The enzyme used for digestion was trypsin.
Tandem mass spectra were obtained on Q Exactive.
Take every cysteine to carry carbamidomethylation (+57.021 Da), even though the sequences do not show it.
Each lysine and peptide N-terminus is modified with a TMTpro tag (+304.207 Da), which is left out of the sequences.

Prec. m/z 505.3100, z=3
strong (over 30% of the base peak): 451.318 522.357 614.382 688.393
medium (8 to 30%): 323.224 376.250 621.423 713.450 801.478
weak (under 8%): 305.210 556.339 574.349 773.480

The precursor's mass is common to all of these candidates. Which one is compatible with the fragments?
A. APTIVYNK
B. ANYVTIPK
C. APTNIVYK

(C)

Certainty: 90%
Fragment matches: [(688.393, "b4"), (614.382, "y2"), (451.318, "y1"), (376.250, "b1"), (713.450, "y3"), (801.478, "b5"), (556.339, "b3-H2O"), (574.349, "b3"), (773.480, "a5")]